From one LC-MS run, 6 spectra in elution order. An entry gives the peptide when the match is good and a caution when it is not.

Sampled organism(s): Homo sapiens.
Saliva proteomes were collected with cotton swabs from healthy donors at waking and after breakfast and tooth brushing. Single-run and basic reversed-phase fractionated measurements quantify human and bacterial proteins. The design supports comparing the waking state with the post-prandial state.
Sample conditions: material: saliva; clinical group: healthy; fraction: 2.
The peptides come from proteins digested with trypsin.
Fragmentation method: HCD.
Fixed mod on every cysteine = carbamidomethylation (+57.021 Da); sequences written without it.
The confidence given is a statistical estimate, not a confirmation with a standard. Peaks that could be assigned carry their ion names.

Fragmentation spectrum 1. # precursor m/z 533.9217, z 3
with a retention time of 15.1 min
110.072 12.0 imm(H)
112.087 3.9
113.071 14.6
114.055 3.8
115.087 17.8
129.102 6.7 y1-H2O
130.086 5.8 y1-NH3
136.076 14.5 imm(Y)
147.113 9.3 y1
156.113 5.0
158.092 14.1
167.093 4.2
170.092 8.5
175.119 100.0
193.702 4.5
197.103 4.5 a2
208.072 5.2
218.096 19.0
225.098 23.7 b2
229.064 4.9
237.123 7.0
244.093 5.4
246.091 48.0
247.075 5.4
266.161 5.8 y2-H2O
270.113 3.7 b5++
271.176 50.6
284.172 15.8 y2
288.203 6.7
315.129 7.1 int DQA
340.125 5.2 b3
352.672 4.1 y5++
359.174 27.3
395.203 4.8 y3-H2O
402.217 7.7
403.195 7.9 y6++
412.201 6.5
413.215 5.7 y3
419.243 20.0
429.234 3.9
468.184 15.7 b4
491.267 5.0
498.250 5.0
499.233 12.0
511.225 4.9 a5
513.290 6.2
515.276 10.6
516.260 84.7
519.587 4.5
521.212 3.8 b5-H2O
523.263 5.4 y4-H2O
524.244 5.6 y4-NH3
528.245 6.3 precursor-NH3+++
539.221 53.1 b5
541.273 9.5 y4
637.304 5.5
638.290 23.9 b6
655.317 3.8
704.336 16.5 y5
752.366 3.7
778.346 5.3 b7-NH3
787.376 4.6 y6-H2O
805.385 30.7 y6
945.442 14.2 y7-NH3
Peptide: SHDQAVR(cit)TYQEHK [99%]
Mods: citrullination on R7; Chemical formula: C67H102N22O24; Theoretical neutral mass: 1598.7437 Da; Intensity explained: 39%

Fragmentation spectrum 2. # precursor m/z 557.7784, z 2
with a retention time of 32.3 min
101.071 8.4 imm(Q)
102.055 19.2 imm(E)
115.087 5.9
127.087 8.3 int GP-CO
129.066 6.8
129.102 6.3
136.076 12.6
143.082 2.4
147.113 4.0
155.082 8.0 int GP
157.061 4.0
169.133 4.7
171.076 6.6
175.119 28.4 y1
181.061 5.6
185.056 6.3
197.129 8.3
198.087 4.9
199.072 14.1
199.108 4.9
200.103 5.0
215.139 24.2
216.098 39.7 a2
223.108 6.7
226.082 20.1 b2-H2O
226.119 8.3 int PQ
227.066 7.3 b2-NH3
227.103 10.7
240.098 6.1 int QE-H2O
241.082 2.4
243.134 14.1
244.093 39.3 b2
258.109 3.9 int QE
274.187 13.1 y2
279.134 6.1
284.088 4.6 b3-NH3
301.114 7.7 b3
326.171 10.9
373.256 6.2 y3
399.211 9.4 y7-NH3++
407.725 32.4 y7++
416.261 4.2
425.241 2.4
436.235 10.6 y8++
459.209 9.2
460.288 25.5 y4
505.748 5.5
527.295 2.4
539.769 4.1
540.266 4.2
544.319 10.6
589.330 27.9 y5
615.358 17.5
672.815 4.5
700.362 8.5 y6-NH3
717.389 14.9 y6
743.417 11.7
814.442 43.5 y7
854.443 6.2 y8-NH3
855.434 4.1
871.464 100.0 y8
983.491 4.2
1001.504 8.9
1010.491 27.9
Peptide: N(deam)QGPQESVVR [65%]; else NQ(deam)GPQESVVR [30%]
Too few site-determining ions to place the modification firmly.

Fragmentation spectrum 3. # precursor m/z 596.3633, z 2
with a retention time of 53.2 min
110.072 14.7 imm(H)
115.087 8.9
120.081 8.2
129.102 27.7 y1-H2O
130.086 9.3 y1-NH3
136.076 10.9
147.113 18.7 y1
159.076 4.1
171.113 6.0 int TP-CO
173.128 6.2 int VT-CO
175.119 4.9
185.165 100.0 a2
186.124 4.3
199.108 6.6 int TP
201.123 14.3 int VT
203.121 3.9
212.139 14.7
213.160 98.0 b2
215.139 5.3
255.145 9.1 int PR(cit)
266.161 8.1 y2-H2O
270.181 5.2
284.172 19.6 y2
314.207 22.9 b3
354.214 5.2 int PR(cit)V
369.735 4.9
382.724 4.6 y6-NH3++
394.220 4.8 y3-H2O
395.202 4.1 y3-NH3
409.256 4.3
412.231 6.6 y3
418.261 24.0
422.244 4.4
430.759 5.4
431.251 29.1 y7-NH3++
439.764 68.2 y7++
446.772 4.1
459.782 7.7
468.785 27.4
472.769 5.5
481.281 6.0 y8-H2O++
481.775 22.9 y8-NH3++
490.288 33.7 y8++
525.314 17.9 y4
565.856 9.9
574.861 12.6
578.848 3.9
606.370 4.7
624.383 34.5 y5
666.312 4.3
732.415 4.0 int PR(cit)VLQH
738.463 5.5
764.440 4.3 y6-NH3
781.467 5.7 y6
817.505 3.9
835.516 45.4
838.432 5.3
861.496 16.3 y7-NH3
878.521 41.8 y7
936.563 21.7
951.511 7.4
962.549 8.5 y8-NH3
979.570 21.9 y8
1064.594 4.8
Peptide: LVTPR(cit)VLQHK [99%]
Mods: citrullination on R5; Chemical formula: C54H94N16O14; Theoretical neutral mass: 1190.7135 Da; Intensity explained: 71%

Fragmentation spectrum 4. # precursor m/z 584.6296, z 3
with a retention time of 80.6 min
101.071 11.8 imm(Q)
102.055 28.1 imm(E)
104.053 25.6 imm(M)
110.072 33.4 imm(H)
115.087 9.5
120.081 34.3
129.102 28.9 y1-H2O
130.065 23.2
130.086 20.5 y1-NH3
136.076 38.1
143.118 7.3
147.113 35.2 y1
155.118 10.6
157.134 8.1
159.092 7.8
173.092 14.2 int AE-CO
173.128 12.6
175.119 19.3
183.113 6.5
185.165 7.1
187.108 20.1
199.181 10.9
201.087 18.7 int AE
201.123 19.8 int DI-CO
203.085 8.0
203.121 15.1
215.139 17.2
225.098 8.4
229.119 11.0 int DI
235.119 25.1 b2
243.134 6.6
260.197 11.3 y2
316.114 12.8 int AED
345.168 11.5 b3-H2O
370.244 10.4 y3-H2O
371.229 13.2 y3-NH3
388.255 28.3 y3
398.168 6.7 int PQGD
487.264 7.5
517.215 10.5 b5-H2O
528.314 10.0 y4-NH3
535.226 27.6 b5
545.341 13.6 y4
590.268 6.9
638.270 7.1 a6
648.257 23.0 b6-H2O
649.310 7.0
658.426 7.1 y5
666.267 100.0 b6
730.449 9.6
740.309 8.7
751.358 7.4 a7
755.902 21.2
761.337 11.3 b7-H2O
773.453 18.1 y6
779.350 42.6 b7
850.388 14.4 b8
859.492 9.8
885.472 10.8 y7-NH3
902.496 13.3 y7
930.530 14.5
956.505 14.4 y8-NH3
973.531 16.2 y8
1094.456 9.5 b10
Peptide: HPQGDMIAEDIR(cit)QLK [90%]; else HPQGDMIAEDIRQ(deam)LK [5%]
Too few site-determining ions to place the modification firmly.
Mods: citrullination on R12; Chemical formula: C74H122N22O25S; Theoretical neutral mass: 1750.8672 Da; Intensity explained: 67%

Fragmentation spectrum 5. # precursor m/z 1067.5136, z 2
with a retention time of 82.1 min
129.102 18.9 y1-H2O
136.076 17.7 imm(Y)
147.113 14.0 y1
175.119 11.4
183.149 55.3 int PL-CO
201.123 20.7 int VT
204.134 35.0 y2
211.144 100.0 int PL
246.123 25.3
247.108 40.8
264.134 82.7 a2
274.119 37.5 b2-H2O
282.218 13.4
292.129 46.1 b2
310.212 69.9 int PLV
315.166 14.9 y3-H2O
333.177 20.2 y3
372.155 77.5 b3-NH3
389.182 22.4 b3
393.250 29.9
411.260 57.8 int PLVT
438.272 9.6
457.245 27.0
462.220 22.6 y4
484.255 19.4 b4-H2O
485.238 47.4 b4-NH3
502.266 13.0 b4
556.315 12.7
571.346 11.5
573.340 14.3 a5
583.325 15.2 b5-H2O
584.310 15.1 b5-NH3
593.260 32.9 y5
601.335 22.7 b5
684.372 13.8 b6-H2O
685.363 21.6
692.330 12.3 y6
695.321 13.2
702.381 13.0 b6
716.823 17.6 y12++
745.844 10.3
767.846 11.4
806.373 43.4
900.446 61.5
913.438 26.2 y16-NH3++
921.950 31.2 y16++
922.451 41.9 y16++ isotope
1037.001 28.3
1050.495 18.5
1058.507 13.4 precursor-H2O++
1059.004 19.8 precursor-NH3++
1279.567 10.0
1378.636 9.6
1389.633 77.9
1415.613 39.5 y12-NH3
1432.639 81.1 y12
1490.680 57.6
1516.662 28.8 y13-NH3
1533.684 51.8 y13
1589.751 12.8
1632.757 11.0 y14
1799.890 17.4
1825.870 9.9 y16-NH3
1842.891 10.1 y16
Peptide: QYPLVTPNEERN(deam)VMEEGK [90%]; else QYPLVTPN(deam)EERNVMEEGK [5%]
Too few site-determining ions to place the modification firmly.
Mods: deamidation on N12; Chemical formula: C91H144N24O33S; Theoretical neutral mass: 2133.0048 Da; Intensity explained: 70%

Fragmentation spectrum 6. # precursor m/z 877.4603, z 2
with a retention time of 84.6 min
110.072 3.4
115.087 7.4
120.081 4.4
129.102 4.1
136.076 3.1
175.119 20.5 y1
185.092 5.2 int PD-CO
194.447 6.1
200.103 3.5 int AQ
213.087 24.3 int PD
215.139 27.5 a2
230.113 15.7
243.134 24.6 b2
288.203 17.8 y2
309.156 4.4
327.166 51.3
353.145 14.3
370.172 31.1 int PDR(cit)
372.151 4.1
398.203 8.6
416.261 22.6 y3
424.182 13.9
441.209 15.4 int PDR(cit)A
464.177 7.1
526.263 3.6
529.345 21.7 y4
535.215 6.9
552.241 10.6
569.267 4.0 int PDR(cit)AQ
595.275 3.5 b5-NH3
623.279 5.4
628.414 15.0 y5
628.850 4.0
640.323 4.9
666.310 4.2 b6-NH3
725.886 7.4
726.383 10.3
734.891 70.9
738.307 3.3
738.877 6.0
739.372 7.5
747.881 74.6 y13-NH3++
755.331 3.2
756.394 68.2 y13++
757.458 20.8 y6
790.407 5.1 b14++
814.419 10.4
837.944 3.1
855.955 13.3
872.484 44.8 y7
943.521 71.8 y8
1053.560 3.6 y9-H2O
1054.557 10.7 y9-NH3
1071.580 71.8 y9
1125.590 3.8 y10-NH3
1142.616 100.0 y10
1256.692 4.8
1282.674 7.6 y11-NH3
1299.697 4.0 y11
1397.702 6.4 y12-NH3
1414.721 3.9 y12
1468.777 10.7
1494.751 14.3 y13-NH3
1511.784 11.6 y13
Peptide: IEPDR(cit)AQADEVLQLR [99%]
Mods: citrullination on R5; Chemical formula: C74H124N22O27; Theoretical neutral mass: 1752.9006 Da; Intensity explained: 70%